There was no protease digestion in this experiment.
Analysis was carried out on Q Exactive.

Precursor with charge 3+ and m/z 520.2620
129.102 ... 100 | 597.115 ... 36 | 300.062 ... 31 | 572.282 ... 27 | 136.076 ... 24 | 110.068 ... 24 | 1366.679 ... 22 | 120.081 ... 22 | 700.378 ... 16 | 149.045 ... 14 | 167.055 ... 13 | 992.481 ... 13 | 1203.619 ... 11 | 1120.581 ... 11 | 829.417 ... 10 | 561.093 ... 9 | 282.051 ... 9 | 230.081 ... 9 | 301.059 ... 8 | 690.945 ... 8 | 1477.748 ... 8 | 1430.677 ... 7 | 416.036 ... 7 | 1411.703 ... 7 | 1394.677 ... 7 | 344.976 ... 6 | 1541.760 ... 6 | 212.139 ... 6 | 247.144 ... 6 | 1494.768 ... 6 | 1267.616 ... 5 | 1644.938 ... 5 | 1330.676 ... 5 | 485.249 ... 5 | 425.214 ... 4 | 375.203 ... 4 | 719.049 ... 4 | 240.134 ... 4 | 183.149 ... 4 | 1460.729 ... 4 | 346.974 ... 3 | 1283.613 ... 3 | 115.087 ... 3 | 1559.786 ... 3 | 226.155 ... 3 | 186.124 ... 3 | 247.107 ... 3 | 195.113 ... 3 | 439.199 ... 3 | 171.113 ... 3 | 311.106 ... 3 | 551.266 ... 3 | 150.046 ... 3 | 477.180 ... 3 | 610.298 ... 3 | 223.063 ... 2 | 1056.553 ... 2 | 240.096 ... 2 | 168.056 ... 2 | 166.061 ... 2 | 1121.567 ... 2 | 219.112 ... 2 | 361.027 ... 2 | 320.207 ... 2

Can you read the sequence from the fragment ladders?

The precursor at m/z 520.2620, charge 3+, has a neutral mass of 1557.764 Da.

y ladder (C-terminus first), start = water + proton (19.018):
y? 485.249: +466.231 = a gap, not read here
y? 572.282: +87.033 = S
y? 700.378: +128.096 = K
y? 829.417: +129.039 = E
y? 992.481: +163.064 = Y
y? 1120.581: +128.100 = K
y? 1267.616: +147.035 = M(+15.99)
y? 1430.677: +163.061 = Y
Remainder from the last y ion to MH+: 128.09 = K

Result: KYM(ox)KYEKS{466.231}, incomplete where a mass is shown.

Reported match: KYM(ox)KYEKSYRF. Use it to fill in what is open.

Gap 466.231 -> YRF (466.233)
Whole peptide: calculated 1557.765 Da, measured 1557.764.

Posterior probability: 0.99
Ions assigned: 485.249 y3+; 572.282 y4+; 700.378 y5+; 829.417 y6+; 992.481 y7+; 1120.581 y8+; 1267.616 y9+; 1430.677 y10+; 439.199 b3+; 1203.619 y9-CH4SO+; 1366.679 y10-CH4SO+; 375.203 b3-CH4SO+; 610.298 b9-H2O++; 120.081 Imm-F; 136.076 Imm-Y